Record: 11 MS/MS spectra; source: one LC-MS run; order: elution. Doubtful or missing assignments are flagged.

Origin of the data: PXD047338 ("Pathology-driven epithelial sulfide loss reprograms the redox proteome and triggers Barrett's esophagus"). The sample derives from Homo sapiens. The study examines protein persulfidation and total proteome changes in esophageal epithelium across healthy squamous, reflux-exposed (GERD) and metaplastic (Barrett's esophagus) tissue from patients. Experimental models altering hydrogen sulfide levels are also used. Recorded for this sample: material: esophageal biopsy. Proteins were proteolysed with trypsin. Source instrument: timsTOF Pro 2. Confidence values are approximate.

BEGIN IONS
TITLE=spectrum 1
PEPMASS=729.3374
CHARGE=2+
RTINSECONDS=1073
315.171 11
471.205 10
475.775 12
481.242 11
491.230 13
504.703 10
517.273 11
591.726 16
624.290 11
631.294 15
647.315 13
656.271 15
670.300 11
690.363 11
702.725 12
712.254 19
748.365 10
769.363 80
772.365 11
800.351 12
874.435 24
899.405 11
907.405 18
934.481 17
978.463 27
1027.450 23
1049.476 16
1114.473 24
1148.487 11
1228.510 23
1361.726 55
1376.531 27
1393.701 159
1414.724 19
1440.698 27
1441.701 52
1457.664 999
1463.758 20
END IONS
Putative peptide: TKNSEEFAAAM[Oxidation]SR (probable, 90%)
Modified residues: oxidation on M11; Explained intensity: 65%; Species: Homo sapiens
Fragment assignments: 769.363: y7, 1027.450: y9 +EE, 1114.473: y10 +S, 1228.510: y11 +N, 907.405: b8, 978.463: b9 +A, 1049.476: b10 +A, 670.300: y12-17^2+, 1457.664: parent

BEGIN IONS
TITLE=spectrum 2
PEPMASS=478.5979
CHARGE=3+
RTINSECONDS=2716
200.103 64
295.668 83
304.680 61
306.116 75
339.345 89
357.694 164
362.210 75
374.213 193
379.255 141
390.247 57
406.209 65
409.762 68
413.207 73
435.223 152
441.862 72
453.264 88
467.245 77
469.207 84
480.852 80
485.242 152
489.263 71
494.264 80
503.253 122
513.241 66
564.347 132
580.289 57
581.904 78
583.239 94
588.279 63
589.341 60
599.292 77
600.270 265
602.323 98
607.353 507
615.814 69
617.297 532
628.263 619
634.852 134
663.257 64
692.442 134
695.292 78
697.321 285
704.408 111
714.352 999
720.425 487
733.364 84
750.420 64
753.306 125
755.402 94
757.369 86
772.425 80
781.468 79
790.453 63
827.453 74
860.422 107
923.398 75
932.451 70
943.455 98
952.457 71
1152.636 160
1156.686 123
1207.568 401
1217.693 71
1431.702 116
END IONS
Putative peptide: KIHIDLPNEQAR (probable, 90%)
Modified residues: none; Explained intensity: 35%; Species: Homo sapiens
Fragment assignments: 374.213: y3 +QAR, 503.253: y4 +E, 617.297: y5 +N, 714.352: y6 +P, 607.353: b5, 485.242: y4-18, 599.292: y5-18, 600.270: y5-17, 697.321: y6-17, 589.341: b5-18, 295.668: b5-17^2+

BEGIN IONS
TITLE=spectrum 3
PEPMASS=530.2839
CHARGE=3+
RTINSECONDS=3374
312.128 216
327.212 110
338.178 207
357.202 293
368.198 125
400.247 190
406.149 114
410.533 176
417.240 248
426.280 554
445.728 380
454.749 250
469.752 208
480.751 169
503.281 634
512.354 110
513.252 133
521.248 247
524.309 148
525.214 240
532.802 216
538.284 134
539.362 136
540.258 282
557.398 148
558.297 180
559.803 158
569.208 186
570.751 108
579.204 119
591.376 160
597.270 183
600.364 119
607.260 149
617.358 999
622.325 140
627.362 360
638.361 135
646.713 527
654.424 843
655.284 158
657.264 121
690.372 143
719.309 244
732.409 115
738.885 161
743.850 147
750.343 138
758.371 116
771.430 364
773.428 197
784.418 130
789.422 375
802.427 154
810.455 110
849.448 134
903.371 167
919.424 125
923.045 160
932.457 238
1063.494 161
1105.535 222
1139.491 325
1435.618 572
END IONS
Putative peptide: IRGVIDM[Oxidation]GNSLIER (probable, 90%)
Modified residues: oxidation on M7; Explained intensity: 16%; Species: Homo sapiens
Fragment assignments: 417.240: y3 +IER, 617.358: y5 +SL, 327.212: b3 +IRG, 426.280: b4 +V, 539.362: b5 +I, 357.202: y6-18^2+

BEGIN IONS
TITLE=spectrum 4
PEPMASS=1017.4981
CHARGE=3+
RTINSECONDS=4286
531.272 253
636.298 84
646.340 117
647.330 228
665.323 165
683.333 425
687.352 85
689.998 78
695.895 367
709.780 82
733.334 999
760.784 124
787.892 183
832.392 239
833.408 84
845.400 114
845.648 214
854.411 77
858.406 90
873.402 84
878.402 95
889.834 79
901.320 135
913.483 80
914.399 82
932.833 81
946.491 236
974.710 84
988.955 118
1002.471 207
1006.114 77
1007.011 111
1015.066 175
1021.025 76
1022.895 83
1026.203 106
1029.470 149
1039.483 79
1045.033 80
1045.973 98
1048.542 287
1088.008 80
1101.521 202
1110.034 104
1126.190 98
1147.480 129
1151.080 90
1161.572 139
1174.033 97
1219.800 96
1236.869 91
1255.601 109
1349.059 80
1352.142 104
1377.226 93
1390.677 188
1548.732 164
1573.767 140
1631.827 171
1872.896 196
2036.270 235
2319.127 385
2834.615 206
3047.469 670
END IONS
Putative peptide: VSPSPGGTPAPVPTGAEASTESQLVSDPTEGK (probable, 90%)
Modified residues: none; Explained intensity: 30%; Species: Homo sapiens
Fragment assignments: 531.272: y5, 733.334: y7 +SD, 832.392: y8 +V, 1390.677: y13, 1548.732: y15 +AS, 1002.471: y20^2+, 683.333: b8, 1573.767: b18, 636.298: y12-18^2+, 665.323: b8-18, 833.408: b10-18, 1872.896: b21-18

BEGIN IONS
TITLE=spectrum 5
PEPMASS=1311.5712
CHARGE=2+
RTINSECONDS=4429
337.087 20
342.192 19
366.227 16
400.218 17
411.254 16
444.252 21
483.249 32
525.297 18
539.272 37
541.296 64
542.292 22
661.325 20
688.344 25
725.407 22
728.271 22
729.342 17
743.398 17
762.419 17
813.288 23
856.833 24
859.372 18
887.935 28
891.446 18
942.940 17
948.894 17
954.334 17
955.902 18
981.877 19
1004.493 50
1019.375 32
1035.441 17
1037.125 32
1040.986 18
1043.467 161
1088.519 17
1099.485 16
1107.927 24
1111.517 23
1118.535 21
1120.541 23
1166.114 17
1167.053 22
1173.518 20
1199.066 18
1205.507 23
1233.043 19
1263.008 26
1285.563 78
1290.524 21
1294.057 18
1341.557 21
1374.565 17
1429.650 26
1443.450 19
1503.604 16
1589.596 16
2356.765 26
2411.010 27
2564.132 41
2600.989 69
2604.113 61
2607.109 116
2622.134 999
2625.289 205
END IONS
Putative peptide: TLSVAAAFNEDEDSEPEEM[Oxidation]PPEAK (probable, 90%)
Modified residues: oxidation on M19; Explained intensity: 47%; Species: Homo sapiens
Fragment assignments: 444.252: y4, 541.296: y5 +P, 688.344: y6 +M[Oxidation], 1043.467: y9 +PEE, 1374.565: y12 +DSE, 1503.604: y13 +E, 1004.493: b10, 525.297: b6-18, 743.398: b8-18, 2622.134: parent

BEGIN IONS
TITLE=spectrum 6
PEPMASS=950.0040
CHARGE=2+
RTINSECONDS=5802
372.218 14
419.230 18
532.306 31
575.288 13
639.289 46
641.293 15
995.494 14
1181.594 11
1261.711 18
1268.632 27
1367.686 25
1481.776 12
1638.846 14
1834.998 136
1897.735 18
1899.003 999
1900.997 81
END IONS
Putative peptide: FLSAIVSSVDKIPYGM[Oxidation]R (probable, 90%)
Modified residues: oxidation on M16; Explained intensity: 80%; Species: Homo sapiens
Fragment assignments: 639.289: y5, 995.494: y8 +DKI, 1181.594: y10 +SV, 1268.632: y11 +S, 1367.686: y12 +V, 1638.846: y15 +SAI, 419.230: b4, 532.306: b5 +I, 575.288: y5-64, 1899.003: parent

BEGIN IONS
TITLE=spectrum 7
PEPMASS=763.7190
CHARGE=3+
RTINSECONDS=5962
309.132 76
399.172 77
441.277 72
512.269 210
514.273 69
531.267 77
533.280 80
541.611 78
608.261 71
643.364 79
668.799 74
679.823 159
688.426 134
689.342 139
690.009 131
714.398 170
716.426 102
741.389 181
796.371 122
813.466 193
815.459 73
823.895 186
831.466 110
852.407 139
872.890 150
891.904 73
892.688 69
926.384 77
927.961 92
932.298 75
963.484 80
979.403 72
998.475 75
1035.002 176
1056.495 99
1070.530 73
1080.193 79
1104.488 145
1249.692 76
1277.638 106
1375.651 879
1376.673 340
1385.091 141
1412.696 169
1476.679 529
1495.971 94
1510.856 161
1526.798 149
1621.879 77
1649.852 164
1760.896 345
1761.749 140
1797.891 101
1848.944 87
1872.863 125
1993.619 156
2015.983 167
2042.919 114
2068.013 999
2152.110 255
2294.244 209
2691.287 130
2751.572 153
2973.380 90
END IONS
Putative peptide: ESSLILAVTPANM[Oxidation]DLANSDALK (possible, 60%)
Fragment assignments: 533.280: y5, 831.466: y8 +LAN, 1375.651: y13, 1476.679: y14 +T, 823.895: y16^2+ +AV, 643.364: b6, 714.398: b7 +A, 813.466: b8 +V, 679.823: y13-17^2+, 1412.696: y14-64, 927.961: y18-18^2+, 512.269: b5-18

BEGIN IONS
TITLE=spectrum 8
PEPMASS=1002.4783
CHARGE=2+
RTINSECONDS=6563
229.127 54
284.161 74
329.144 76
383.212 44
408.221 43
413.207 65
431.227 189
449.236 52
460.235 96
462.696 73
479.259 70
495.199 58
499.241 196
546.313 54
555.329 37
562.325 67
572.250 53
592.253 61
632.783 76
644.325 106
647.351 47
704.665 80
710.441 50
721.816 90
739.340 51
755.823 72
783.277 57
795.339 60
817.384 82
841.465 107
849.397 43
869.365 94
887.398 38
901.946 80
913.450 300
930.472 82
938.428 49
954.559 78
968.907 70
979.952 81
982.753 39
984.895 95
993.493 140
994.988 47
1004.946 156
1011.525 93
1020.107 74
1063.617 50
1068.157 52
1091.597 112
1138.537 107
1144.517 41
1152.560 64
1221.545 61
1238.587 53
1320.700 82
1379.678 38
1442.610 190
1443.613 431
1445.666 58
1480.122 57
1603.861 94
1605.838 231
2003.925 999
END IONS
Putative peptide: TISFIPPDGDFELM[Oxidation]SYR (possible, 60%)
Fragment assignments: 572.250: y4, 1442.610: y12, 721.816: y12^2+, 449.236: b4, 562.325: b5 +I, 284.161: b3-18, 431.227: b4-18

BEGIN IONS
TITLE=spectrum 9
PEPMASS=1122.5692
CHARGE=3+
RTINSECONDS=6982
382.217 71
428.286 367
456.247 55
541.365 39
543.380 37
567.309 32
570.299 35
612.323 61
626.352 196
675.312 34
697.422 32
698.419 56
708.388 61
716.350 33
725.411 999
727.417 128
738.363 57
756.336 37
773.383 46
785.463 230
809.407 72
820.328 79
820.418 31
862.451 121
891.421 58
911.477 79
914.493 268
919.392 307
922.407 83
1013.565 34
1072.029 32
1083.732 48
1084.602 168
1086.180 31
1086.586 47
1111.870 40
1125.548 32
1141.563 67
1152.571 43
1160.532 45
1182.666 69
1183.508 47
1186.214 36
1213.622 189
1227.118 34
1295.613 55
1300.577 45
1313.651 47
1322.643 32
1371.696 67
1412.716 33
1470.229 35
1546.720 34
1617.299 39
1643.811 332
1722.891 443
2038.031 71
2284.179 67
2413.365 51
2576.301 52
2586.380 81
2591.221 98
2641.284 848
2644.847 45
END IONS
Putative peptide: IQDVGLVPM[Oxidation]GGVM[Oxidation]SGAVPAAAAQEAVEEDIPIAK (probable, 90%)
Modified residues: oxidation on M9 and oxidation on M13; Explained intensity: 58%; Species: Homo sapiens
Fragment assignments: 428.286: y4, 541.365: y5 +I, 914.493: y8 +EED, 1013.565: y9 +V, 1084.602: y10 +A, 1213.622: y11 +E, 1412.716: y13 +AQ, 1722.891: y17, 911.477: y18^2+ +V, 2641.284: y27, 456.247: b4, 626.352: b6 +GL, 725.411: b7 +V, 1643.811: b17, 708.388: b7-17, 697.422: a7

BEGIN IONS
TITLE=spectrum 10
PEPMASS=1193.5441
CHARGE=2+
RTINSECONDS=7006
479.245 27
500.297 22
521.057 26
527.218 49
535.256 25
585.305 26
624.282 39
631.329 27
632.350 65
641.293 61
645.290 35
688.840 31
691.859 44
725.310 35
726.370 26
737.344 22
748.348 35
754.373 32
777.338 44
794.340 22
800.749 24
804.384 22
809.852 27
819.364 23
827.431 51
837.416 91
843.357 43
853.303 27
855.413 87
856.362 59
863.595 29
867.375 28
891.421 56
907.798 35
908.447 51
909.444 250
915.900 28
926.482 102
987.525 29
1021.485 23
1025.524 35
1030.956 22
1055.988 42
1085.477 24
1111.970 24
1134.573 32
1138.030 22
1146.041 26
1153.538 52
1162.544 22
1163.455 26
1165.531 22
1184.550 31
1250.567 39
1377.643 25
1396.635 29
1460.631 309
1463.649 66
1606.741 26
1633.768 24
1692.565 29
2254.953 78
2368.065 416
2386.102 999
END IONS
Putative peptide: NYLSYLTAPDYSAFETDIM[Oxidation]R (probable, 90%)
Modified residues: oxidation on M19; Explained intensity: 26%; Species: Homo sapiens
Fragment assignments: 1085.477: y9, 1460.631: y12 +PDY, 641.293: b5, 754.373: b6 +L, 855.413: b7 +T, 1606.741: b14, 1021.485: y9-64, 1396.635: y12-64, 737.344: b6-17, 837.416: b7-18, 908.447: b8-18, 909.444: b8-17, 827.431: a7, 1184.550: parent-18^2+

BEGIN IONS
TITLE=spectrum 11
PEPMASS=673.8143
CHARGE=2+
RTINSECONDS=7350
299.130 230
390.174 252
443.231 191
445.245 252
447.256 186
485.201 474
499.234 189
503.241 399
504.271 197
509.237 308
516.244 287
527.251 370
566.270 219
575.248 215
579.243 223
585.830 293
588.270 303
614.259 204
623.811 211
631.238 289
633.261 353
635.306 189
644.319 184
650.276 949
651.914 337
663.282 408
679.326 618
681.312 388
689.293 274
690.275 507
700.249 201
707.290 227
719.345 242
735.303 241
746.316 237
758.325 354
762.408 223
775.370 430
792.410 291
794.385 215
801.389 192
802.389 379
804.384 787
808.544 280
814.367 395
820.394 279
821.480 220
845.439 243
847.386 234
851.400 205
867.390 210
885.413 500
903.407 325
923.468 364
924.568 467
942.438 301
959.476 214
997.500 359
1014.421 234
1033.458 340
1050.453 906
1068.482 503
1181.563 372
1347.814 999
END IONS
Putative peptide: ANTTDFGLTM[Oxidation]LF (probable, 90%)
Modified residues: oxidation on M10; Explained intensity: 29%; Species: Homo sapiens
Fragment assignments: 527.251: y4, 650.276: b6, 707.290: b7 +G, 820.394: b8 +L, 1068.482: b10 +TM[Oxidation], 1181.563: b11 +L, 509.237: y4-18, 485.201: b5-18, 633.261: b6-17, 689.293: b7-18, 690.275: b7-17, 802.389: b8-18, 903.407: b9-18, 1050.453: b10-18